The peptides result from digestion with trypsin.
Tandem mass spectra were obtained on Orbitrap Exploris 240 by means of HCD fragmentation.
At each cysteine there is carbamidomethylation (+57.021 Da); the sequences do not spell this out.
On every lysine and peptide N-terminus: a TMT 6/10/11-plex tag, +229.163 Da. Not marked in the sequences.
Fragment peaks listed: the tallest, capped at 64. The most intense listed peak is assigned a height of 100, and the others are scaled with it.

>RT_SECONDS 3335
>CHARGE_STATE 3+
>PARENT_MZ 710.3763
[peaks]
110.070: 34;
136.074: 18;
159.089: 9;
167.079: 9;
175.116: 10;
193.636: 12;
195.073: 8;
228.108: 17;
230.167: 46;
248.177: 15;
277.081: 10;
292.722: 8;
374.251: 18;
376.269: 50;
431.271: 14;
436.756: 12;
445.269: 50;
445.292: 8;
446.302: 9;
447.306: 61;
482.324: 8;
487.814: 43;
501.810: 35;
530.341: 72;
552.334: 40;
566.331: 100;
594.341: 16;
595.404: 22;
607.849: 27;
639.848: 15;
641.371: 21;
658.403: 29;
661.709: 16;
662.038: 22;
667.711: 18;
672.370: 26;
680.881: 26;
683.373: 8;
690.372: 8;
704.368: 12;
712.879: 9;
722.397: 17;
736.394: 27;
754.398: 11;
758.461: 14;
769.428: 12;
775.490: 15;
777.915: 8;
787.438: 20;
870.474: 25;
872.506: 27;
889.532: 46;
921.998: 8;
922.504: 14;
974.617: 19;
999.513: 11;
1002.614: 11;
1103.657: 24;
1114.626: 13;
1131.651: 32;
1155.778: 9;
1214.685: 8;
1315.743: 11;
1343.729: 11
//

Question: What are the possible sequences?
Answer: RLLYNLEM[+15.9949]EQM[+15.9949]AK
Est. probability: 0.99

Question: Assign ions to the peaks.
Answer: 566.331 (b7++); 530.341 (y3-CH4SO+); 447.306 (y2+); 376.269 (y1+); 445.269 (b5++); 230.167 (whole tag); 889.532 (b5+); 501.810 (b6++); 1131.651 (b7+); 872.506 (b5-NH3+); 1103.657 (a7+); 595.404 (b3-NH3+); 787.438 (y5-CH4SO+); 974.617 (a6+); 136.074 (imm Y); 722.397 (y4+); 594.341 (y3+); 639.848 (b8++); 775.490 (b4+); 758.461 (b4-NH3+); 1114.626 (b7-NH3+); 704.368 (b9++); 193.636 (b1++); 436.756 (b5-NH3++); 1343.729 (b9-CH4SO+); 1002.614 (b6+); 277.081 (int(EM[+15.9949])); 1214.685 (b8-CH4SO+); 482.324 (b2-NH3+)

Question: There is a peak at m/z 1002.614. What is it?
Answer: Peak m/z 1002.614 -> b6+: the first 6 residues (RLLYNL), charge 1+.

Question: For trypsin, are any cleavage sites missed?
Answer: 1 in total, after R1.

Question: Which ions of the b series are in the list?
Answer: b1, b4, b5, b6, b7, b8 and b9.